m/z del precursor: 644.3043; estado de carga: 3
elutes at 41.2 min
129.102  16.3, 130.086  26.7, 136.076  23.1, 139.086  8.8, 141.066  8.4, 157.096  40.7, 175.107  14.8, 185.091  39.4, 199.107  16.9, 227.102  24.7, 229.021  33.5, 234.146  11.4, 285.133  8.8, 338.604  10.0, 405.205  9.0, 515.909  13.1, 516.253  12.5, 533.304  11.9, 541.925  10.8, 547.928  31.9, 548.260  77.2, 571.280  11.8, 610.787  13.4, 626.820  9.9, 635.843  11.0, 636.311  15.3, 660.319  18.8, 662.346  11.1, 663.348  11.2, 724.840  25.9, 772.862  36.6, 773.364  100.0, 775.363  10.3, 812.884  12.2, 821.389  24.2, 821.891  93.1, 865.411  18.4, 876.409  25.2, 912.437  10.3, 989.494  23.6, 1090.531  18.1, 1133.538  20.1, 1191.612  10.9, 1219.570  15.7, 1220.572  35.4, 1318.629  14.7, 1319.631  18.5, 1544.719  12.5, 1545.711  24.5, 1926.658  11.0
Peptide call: TTSPPEVSGYSYEKTER (confident)
Chemical formula: C83H127N21O32; Monoisotopic mass: 1929.8956 Da; Backbone bonds with an ion: 7 of 16; Source protein: Microtubule-associated protein 1B (MAP1B, P46821); Organism: Homo sapiens; Neutral mass: 1929.891 Da; Residues whose order the peaks leave open: T1-S3, P5-E6, V7-Y10, S11-Y12, T15-R17
Peak labels:
185.09 → b(2)-H2O
772.86 → y(13)^2
547.93 → y(14)^3
821.39 → y(14)^2
136.08 → imm(Y)
1319.63 → y(11) 13C
175.11 → a(2)
1318.63 → y(11)
1544.72 → y(13)
812.88 → y(14)-NH3^2
533.30 → y(4)
662.35 → y(5)
912.44 → y(7)
405.21 → y(3)

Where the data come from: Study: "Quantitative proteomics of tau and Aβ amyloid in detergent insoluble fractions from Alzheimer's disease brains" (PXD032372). Sample source (organism): Homo sapiens. Protease: trypsin. Fragmentation by HCD; spectra measured on Orbitrap Eclipse.